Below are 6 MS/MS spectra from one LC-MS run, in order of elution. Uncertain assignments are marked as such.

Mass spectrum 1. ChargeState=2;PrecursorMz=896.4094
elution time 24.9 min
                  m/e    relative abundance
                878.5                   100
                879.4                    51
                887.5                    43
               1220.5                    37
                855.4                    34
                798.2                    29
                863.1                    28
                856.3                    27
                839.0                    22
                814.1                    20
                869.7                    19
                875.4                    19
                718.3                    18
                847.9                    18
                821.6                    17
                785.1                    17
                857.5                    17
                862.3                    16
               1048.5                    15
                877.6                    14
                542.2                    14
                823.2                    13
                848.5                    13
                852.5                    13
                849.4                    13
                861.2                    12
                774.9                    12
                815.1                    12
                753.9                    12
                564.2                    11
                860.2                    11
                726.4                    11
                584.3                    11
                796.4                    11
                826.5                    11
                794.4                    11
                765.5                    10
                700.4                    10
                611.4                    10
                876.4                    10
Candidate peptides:
* EHAAYGDTAESTAGQGVK [about even, 60%]
Fragment assignments: b7-H2O+ 726.4; precursor-H2O++ 887.5; y11+ 1048.5; y13+ 1220.5

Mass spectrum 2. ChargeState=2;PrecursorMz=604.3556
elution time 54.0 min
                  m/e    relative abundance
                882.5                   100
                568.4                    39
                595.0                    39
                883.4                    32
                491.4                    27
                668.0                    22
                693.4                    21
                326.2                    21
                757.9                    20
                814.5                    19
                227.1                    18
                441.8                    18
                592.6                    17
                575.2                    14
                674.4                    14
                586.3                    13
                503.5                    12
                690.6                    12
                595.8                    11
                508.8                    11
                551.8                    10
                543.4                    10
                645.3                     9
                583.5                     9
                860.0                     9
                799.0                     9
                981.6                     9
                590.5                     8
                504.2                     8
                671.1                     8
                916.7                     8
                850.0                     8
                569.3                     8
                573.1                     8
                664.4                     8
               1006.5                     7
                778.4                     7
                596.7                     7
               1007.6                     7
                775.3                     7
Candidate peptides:
* ILVPLPEAEAR [about even, 45%]
Fragment assignments: b2+ 227.1; b3+ 326.2; y8++ 441.8; y9++ 491.4; y5+ 575.2; precursor-H2O++ 595.0; y8+ 882.5; y8+ isotope 883.4; y9+ 981.6

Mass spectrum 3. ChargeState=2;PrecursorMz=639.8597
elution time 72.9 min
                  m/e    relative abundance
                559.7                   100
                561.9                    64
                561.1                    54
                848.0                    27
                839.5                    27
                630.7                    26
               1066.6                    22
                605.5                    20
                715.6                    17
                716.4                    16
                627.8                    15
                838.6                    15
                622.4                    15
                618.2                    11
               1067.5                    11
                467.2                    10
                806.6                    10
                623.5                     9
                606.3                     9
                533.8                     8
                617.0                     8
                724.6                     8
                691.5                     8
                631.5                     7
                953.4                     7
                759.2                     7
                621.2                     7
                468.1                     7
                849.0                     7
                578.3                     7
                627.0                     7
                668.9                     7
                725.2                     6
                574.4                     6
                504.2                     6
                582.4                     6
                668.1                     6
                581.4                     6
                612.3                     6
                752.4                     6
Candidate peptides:
* VIIDFIC[Carbamidomethyl]ASLK [highly likely, 90%]
PTMs: carbamidomethylation on C7
Chemical formula: C59H99N13O16S
Fragment assignments: y9++ 533.8; y5+ 578.3; y6+ 691.5; y7+ 838.6; y8+ 953.4; y9+ 1066.6; y9+ isotope 1067.5

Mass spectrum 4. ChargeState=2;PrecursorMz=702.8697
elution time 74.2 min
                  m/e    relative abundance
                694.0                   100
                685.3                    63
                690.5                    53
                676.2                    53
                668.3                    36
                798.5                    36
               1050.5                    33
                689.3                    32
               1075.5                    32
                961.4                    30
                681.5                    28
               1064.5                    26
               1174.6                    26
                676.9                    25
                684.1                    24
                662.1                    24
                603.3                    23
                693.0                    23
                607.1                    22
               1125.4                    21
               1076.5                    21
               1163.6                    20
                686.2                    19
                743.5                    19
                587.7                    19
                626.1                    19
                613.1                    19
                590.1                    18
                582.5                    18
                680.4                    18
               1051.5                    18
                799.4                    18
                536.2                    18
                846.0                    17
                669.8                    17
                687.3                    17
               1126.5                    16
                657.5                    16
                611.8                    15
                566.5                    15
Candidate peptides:
* MVVNYVYTFLR [highly likely, 85%]
PTMs: none
Chemical formula: C67H101N15O16S
Fragment assignments: y4+ 536.2; b5-NH3+ 590.1; b5+ 607.1; precursor-H2O++ 694.0; y6+ 798.5; y6+ isotope 799.4; y7+ 961.4; y8+ 1075.5; y8+ isotope 1076.5; y9+ 1174.6

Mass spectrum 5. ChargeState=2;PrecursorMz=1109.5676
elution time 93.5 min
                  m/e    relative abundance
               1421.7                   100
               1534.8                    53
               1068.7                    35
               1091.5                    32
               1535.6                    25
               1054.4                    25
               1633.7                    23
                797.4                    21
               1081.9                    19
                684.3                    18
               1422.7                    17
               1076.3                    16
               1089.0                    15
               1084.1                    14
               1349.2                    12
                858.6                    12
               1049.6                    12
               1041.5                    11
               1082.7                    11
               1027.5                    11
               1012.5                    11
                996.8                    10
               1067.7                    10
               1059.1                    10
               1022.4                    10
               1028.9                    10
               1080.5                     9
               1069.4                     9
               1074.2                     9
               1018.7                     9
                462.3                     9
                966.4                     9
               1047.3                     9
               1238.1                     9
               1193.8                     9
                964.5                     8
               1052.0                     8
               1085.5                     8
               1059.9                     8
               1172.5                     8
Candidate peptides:
* DQDLLVLPTDAALFEDPAFK [highly likely, 90%]
PTMs: none
Chemical formula: C102H156N22O33
Fragment assignments: y4+ 462.3; b6+ 684.3; b7+ 797.4; y8+ 966.4; y19++ 1052.0; y10-NH3+ 1091.5; y13+ 1421.7; y13+ isotope 1422.7; y14+ 1534.8; y14+ isotope 1535.6; y15+ 1633.7

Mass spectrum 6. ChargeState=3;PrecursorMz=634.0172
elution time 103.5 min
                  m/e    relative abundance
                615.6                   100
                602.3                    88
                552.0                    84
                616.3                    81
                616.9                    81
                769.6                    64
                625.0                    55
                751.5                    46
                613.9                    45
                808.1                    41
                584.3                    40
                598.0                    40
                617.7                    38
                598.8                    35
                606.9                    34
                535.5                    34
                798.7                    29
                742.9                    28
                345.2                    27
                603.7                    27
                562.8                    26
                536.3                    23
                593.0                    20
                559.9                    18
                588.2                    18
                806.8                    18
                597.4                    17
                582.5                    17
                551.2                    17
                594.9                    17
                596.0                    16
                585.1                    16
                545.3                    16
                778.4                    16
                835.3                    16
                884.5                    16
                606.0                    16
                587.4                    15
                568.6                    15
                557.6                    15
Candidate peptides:
* DGLISAEELGTVLGSLGLR [highly likely, 85%]
PTMs: none
Chemical formula: C82H142N22O29
Fragment assignments: y3+ 345.2; y5+ 545.3; b12-H2O++ or y6-H2O+ 584.3; y6+ 602.3; y15++ 751.5; b16-H2O++ 769.6; b16++ 778.4; b17++ 806.8; y16++ 808.1

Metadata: Peptides were produced with trypsin as the protease. Fragmentation: CID. MS2 resolution: low (0.5 m/z tolerance).